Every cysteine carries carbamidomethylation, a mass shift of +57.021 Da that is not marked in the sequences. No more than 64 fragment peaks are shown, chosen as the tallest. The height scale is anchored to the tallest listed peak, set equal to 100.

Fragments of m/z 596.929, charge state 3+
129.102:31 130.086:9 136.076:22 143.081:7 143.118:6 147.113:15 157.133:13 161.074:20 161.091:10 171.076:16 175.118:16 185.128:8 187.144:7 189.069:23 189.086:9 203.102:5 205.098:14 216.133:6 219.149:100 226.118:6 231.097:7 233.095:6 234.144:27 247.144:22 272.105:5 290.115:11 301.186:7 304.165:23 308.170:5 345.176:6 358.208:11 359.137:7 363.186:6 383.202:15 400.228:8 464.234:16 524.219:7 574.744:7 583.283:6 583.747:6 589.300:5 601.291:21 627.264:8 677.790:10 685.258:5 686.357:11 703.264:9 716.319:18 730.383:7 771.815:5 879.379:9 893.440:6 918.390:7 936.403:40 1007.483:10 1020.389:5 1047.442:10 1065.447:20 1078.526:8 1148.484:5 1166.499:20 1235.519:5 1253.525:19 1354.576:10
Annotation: y1 +K at 147.113, y2 +S at 234.144, y3 +E at 363.186, y4 +T at 464.234, y5 +H at 601.291, y6 +D at 716.319, y7 +Y at 879.379, y8 +G at 936.403, y9 +E at 1065.447, y10 +T at 1166.499, y10++ at 583.747, y11 +S at 1253.525, y11++ at 627.264, y12 +T at 1354.576, y12++ at 677.790, y14++ +GM at 771.815, b2 +VF at 247.144, b3 +G at 304.165, y1-H2O at 129.102, y1-NH3 at 130.086, y2-H2O at 216.133, y3-H2O at 345.176, y5-H2O at 583.283, y8-H2O at 918.390, y9-H2O at 1047.442, y9-H2O++ at 524.219, y10-H2O at 1148.484, y10-H2O++ at 574.744, y11-H2O at 1235.519, a2 at 219.149, internal GM-CO at 161.074, internal TS-CO at 161.091, internal TS-H2O at 171.076, internal GM at 189.069, internal TS at 189.086, internal TE-CO at 203.102, internal FG at 205.098, internal TE at 231.097, internal MT at 233.095, internal GMT-H2O at 272.105, internal GMT at 290.115, immonium Y at 136.076
Proposed sequence: VFGMTSTEGYDHTESK [0.99]
Mods: none | Formula: C76H113N19O29S | Explained intensity: 78% | Bond coverage: 14 of 15 | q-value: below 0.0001 | Order not fixed by the main ion series: V1-F2

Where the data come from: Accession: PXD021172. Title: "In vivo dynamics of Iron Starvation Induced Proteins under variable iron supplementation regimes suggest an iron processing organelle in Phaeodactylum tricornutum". The sample is from Phaeodactylum tricornutum. Peptides were produced with trypsin as the protease. What were the spectra measured on? Q Exactive Plus.